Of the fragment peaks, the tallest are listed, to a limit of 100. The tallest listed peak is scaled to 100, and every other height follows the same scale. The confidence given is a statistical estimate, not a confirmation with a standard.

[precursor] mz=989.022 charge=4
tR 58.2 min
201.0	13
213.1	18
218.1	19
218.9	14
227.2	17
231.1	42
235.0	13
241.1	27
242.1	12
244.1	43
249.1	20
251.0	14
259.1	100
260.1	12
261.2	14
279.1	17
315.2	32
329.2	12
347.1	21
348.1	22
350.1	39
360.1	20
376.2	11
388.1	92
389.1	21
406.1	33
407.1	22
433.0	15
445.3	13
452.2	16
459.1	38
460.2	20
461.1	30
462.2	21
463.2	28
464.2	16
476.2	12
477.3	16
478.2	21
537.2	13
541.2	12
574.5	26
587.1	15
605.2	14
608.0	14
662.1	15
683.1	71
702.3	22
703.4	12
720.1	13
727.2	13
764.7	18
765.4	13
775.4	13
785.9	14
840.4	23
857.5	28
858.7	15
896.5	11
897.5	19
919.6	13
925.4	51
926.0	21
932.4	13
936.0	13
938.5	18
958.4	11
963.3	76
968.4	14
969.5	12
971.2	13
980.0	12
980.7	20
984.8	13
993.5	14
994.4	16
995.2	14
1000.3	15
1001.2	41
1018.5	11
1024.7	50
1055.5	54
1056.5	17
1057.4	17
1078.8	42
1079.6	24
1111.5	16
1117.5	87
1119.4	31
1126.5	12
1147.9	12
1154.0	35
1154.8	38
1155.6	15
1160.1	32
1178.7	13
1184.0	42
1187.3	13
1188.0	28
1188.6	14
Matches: {"EEFAQDYALISLQAHTMYEGKYPLVSALSRPLIAK": "99%"}
Modifications: none | Chemical formula: C181H282N44O53S | Monoisotopic mass: 3952.0445 Da | Matched intensity: 34% | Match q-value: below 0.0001 | Species: Bacillus subtilis
Marked peaks: 218.1 -> y2, 231.1 -> a2, 241.1 -> b2-H2O, 259.1 -> b2, 388.1 -> b3-H2O, 389.1 -> b3-H2O iso1, 406.1 -> b3, 459.1 -> b4-H2O, 477.3 -> b4, 541.2 -> y5, 605.2 -> b5, 683.1 -> y13++, 720.1 -> b6, 897.5 -> y8, 925.4 -> y25+++, 968.4 -> y9, 984.8 -> precursor-H2O++++, 1055.5 -> y10, 1078.8 -> y29+++, 1119.4 -> y20++, 1154.8 -> y11, 1155.6 -> y11 iso1, 1188.0 -> y21++

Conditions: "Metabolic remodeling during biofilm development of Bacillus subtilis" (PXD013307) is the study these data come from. Organism(s): Bacillus subtilis subsp. subtilis NCIB 3610 = ATCC 6051 = DSM 10. Cleavage enzyme: trypsin. Which fragmentation method? HCD. Expect fragment mass errors of up to 0.5 m/z.